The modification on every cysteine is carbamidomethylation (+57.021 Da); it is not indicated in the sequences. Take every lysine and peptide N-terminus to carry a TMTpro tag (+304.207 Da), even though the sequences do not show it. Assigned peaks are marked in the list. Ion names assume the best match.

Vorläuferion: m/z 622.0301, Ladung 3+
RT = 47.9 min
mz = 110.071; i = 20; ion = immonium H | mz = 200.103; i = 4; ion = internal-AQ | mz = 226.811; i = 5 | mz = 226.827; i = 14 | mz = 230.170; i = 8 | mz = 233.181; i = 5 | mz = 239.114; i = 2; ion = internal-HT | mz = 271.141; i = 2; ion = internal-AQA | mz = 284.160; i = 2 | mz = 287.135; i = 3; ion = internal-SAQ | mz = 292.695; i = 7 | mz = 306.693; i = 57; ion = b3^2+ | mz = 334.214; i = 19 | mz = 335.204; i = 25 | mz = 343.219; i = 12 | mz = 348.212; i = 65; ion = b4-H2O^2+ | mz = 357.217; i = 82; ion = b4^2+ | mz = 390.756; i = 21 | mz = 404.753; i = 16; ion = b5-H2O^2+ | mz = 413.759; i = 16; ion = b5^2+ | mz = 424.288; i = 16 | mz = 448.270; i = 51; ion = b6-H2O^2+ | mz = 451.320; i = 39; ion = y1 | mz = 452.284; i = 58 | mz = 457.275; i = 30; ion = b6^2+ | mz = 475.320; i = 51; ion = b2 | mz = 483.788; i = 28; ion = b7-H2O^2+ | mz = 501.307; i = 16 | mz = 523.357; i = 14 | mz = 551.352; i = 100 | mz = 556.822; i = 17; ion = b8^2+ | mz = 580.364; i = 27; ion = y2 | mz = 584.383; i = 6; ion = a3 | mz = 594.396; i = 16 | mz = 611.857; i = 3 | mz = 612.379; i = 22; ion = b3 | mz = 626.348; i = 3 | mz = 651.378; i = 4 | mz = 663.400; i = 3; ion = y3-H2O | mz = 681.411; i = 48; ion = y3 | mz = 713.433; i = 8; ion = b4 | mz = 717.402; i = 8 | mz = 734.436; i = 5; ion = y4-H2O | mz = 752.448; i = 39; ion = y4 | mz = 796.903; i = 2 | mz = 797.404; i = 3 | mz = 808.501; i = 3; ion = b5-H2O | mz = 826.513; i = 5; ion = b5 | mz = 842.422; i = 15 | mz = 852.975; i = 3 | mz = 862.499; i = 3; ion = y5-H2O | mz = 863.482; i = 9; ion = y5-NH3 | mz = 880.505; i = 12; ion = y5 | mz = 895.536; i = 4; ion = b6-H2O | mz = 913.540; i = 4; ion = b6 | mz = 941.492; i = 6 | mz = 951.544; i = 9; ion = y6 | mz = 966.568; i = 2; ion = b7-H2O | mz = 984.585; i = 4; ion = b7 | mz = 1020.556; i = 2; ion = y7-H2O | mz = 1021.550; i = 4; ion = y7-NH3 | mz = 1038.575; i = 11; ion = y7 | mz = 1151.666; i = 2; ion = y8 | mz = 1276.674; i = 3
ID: GIHTLSAQATEK
Match probability: 0.99
Other candidates: none close
Modifications: only the fixed ones; Error: -1.4 ppm; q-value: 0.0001; Measured neutral mass: 1863.068 Da

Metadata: The peptides come from proteins digested with trypsin. These spectra were measured on Orbitrap Fusion Lumos.